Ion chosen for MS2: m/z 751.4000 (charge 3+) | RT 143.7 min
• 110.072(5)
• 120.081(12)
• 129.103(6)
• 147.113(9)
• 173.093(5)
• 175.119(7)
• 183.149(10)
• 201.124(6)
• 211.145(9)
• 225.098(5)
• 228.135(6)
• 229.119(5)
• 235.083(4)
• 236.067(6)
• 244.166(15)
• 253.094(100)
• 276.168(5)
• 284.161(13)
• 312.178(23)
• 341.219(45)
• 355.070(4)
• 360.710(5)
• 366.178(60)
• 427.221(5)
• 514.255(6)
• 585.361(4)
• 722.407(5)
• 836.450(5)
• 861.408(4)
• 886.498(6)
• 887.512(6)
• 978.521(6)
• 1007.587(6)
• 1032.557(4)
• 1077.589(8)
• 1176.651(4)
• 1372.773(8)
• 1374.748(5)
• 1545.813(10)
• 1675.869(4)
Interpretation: DHIPITDSPVVVQQHMLPPK as its M+1 isotope
P(correct): 90%
Modifications: none
Elemental formula: C101H163N27O29S
Matched intensity: 72%
Bonds covered: 10 of 19
Protein: Nuclear pore complex protein Nup155 (NUP155, O75694)
Residues: 479-498
Neutral mass: 2251.178 Da (M+1 peak)
Stretches of unproven order: D1-H2, P4-S8, P9-V10, H15-L17
Peak annotations:
m/z 147.113: y1
m/z 244.166: y2
m/z 341.219: y3
m/z 722.407: y6
m/z 978.521: y8
m/z 1077.589: y9
m/z 1176.651: y10
m/z 1372.773: y12
m/z 253.094: b2
m/z 366.178: b3
m/z 129.103: y1-H2O
m/z 235.083: b2-H2O
m/z 861.408: b8-H2O
m/z 225.098: a2
m/z 183.149: internal IP-CO
m/z 211.145: internal IP
m/z 228.135: internal VQ
m/z 284.161: internal SPV
m/z 427.221: internal PITD
m/z 514.255: internal PITDS
m/z 110.072: imm. H

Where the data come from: The sample analysed here came from Homo sapiens. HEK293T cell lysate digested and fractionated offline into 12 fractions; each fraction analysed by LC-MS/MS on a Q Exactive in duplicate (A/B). The protease used was trypsin. The experiment used HCD for fragmentation.